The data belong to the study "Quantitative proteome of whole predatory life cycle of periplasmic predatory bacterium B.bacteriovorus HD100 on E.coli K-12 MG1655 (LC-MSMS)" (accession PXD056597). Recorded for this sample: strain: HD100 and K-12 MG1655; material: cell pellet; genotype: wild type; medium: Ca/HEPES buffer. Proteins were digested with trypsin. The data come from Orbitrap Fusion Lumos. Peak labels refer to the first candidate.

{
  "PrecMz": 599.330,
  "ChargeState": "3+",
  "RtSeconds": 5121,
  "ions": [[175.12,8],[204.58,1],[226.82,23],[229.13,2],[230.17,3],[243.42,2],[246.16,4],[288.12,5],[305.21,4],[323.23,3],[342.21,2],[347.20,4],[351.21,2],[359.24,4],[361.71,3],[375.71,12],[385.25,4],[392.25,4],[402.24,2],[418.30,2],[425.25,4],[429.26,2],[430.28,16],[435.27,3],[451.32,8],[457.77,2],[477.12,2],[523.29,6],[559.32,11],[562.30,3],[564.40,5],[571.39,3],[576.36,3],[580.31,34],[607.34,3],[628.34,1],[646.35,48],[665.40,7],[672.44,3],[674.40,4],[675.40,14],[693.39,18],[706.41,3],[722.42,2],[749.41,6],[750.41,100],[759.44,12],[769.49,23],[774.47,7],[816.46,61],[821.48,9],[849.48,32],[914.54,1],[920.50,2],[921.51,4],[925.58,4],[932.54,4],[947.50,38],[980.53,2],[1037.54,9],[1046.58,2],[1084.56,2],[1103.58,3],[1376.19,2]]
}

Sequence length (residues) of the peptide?
15 residues.

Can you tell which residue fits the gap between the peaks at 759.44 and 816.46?
Taking the difference yields 57.02, in agreement with glycine (G), residue mass 57.02.

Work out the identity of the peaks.
175.12 [y1], 246.16 [y2], 359.24 [y3], 430.28 [y4], 559.32 [y5], 646.35 [y6], 759.44 [y7], 816.46 [y8], 947.50 [y9], 1103.58 [y11], 392.25 [b1], 523.29 [b2], 580.31 [b3], 693.39 [b4], 750.41 [b5], 849.48 [b6], 980.53 [b7], 1037.54 [b8], 229.13 [y2-NH3], 342.21 [y3-NH3], 628.34 [y6-H2O], 562.30 [b3-H2O], 665.40 [a4], 722.42 [a5], 821.48 [a6], 288.12 [internal-SEA], 305.21 [tag ion]

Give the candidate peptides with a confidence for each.
(+304.21)-SMGLGVMGISEALAR
Estimated confidence: firm

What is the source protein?
Putative UDP-N-acetylglucosamine-2-epimerase NeuC (neuC, Q6MMF3), residues 79 to 93.

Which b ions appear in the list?
b1, b2, b3, b4, b5, b6, b7 and b8.

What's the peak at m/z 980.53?
The annotation at m/z 980.53 is b7, which stands for the first 7 residues (SMGLGVM), charge 1+.

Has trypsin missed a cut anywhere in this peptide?
Zero missed sites.